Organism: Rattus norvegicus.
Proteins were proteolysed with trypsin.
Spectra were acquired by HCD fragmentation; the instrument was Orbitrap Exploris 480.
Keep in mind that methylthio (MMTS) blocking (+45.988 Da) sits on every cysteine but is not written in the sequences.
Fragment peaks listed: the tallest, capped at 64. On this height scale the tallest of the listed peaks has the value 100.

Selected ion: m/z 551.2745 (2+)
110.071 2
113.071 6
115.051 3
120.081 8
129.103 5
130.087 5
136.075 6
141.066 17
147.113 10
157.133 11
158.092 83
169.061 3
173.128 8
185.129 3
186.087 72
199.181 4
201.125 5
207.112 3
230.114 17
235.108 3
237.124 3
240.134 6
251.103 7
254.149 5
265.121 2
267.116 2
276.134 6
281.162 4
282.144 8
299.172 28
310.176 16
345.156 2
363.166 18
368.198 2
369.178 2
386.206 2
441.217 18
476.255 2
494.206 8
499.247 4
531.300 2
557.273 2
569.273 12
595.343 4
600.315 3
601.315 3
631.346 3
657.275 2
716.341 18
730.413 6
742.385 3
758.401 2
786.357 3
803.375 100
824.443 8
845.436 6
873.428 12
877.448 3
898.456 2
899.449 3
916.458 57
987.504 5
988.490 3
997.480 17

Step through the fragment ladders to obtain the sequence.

With a charge of 2+, the precursor at m/z 551.2745 amounts to 1100.534 Da as a neutral molecule.

y series from the C-terminal end, starting value H2O + H+ (19.018):
y1 147.113: +128.095 = K
y2 310.176: +163.063 = Y
y3 441.217: +131.041 = M
y4 569.273: +128.056 = Q
y5 716.341: +147.068 = F
y6 803.375: +87.034 = S
y7 916.458: +113.083 = L/I
y8 987.504: +71.046 = A
Intact peptide (MH+) less the final y ion: 114.04 = N

The b ions, taken from the N-terminus, build up from a proton (1.007):
b2 186.087: +185.080 = a gap consistent with A + N, or G + Q
b3 299.172: +113.085 = L/I
b4 386.206: +87.034 = S

The matched sequence, NAISFQMYK, has a theoretical mass of 1100.532 Da. The ladders do not distinguish L from I.

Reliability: 99%
Assigned peaks:
- 803.38: y6
- 158.09: a2
- 186.09: b2
- 916.46: y7
- 299.17: b3
- 441.22: y3
- 716.34: y5
- 363.17: internal SFQ
- 310.18: y2
- 569.27: y4
- 157.13: internal AI-CO
- 147.11: y1
- 494.21: internal SFQM
- 173.13: internal IS-CO
- 282.14: b3-NH3
- 120.08: imm(F)
- 276.13: internal FQ
- 136.08: imm(Y)
- 201.13: internal IS
- 129.10: y1-H2O
- 987.50: y8
- 130.09: y1-NH3
- 281.16: b3-H2O
- 235.11: internal SF
- 185.13: internal AI
- 169.06: b2-NH3
- 207.11: internal SF-CO
- 369.18: b4-NH3
- 898.46: y7-H2O
- 386.21: b4
- 345.16: internal SFQ-H2O